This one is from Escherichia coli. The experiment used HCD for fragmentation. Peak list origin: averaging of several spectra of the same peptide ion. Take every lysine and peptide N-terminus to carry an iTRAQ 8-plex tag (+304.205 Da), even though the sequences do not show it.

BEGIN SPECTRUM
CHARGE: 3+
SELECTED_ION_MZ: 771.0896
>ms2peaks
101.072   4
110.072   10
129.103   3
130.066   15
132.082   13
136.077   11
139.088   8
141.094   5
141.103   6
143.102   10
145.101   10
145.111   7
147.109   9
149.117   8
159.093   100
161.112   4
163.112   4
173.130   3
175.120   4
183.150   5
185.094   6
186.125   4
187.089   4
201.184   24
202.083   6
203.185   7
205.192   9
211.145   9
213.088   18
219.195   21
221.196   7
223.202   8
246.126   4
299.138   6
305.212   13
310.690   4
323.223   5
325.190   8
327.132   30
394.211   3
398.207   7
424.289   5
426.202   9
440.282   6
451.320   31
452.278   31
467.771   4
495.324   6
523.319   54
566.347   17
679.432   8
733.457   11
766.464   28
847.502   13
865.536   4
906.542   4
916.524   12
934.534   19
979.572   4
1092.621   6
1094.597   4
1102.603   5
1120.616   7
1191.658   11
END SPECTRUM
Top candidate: FAPLNSWPDNVSLDK [confident, 99%]
Formula: C92[13C]14H163N25[15N]2O30; Bonds covered: 13 of 14; Taxon: Escherichia coli
Marked peaks: y1+ (451.32), y2+ (566.35), y3+ (679.43), y4+ (766.46), y5+ (865.54), y6+ (979.57), y7+ (1094.60), y8+ (1191.66), b1+ (452.28), b2+ (523.32), b4+ (733.46), b5+ (847.50), b6+ (934.53), b7+ (1120.62), b6-H2O+ (916.52), b7-H2O+ (1102.60), a1+ (424.29), a2+ (495.32), a6+ (906.54), a7+ (1092.62), PL-CO internal (183.15), PD-CO internal (185.09), NS internal (202.08), PL internal (211.15), PD internal (213.09), PLN internal (325.19), PDN internal (327.13), PDNV internal (426.20), immonium W (159.09), intact tag (305.21)